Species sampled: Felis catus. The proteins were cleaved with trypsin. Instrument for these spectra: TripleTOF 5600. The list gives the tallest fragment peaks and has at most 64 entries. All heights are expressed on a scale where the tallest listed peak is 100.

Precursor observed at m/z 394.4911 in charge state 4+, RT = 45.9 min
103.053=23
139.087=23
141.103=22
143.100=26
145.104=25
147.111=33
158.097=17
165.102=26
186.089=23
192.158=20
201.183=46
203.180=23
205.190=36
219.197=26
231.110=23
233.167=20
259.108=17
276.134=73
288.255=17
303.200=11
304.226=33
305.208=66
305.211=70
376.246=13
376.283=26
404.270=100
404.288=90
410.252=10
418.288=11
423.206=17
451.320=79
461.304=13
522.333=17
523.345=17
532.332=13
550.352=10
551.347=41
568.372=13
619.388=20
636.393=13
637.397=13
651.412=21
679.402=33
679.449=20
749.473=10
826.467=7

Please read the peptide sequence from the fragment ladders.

Neutral precursor mass: 1573.935 Da, from m/z 394.4911 at charge 4+.

y series | from C-terminus | start H2O + H+ (19.018):
y1 451.320: +432.302 = K(+304.21)
y3 636.393: +185.073 = a gap, perhaps A + N, or G + Q
y4 749.473: +113.080 = L/I
Last y ion to whole peptide (MH+): 825.47 = a gap, not read here

For the b series, read from the N-terminus and start from a proton (1.007):
b1 404.288: +403.281 = V with the terminal +304.21
b2 551.347: +147.059 = F
b3 679.402: +128.055 = Q
b4 826.467: +147.065 = F

Sequence with mass gaps: [iTRAQ8plex]-VFQFL[gap 185.073]K[iTRAQ8plex]. L is written for L/I.

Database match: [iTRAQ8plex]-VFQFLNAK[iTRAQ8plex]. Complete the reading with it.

185.073 = NA (calculated 185.080)
The peptide's calculated mass is 1573.944 Da.

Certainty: near certain, 99%
Peak identities: 404.29 b1, 451.32 y1, 305.21 intact tag, 551.35 b2, 679.40 b3, 376.28 a1, 651.41 a3, 523.35 a2, 636.39 y3, 749.47 y4, 826.47 b4